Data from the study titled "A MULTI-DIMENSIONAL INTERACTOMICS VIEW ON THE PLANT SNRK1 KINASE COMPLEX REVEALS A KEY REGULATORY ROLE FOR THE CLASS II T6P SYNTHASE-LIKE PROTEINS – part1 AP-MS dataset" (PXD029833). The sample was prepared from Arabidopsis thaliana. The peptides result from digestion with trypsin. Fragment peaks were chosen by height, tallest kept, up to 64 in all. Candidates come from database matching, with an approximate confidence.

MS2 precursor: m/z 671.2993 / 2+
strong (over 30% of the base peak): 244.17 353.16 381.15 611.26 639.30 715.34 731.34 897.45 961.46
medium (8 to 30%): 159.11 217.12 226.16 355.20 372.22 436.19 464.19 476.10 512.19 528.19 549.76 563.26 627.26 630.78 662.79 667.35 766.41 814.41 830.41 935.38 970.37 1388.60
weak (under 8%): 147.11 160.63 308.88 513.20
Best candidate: DAGHMVPM[+15.9949]DQPK
Conf.: 60%
Alternative assignments: DAGHM[+15.9949]VPMDQPK (40%)
The peaks do not settle the modification site.
Fragment annotation (top candidate): 147.11 y1; 226.16 y2-H2O; 244.17 y2; 353.16 a4; 355.20 y3-NH3; 372.22 y3; 381.15 b4; 512.19 b5; 549.76 y9^2+; 611.26 b6; 639.30 precursor-CH4SO^2+; 662.79 precursor-NH3^2+; 667.35 y6-CH4SO; 731.34 y6; 766.41 y7-CH4SO; 830.41 y7; 897.45 y8-CH4SO; 961.46 y8; 970.37 b9